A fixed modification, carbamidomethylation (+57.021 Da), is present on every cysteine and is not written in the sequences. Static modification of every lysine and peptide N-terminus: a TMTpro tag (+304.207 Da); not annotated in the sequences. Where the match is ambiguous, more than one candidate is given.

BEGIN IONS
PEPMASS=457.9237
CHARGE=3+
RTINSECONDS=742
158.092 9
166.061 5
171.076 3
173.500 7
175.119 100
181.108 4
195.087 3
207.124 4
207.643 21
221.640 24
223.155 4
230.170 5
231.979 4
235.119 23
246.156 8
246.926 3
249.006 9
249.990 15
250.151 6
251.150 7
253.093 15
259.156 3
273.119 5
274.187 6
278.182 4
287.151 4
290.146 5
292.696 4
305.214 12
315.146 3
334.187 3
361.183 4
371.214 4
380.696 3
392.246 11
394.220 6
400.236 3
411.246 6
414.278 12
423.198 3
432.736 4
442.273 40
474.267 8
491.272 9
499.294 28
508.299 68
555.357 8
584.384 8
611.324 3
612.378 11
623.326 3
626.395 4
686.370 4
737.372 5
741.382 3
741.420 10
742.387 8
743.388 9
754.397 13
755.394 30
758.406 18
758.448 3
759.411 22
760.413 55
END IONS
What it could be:
1. HGIHDPHVR, probability 99%
Share of listed intensity explained: 55%
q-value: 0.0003
Measured neutral mass: 1370.749 Da
Order not shown by the fragments: none
Peak identities: y1-NH3 158.092; y1 175.119; int PH-CO 207.124; b1²⁺ 221.640; int IH-CO 223.155; int PH 235.119; b2²⁺ 250.151; int IH 251.150; int HD 253.093; y2 274.187; cleaved tag 305.214; int PHV 334.187; y6²⁺ 380.696; y3-NH3 394.220; y3 411.246; a1 414.278; int GIHD 423.198; b5²⁺ 432.736; b1 442.273; y4-NH3 491.272; b2 499.294; y4 508.299; a3 584.384; b3 612.378; y5 623.326

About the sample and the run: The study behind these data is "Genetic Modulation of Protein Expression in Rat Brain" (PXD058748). Organism(s): Rattus norvegicus. Sample details: material: whole brain. The proteins were cleaved with trypsin. Measured on Orbitrap Fusion (HCD).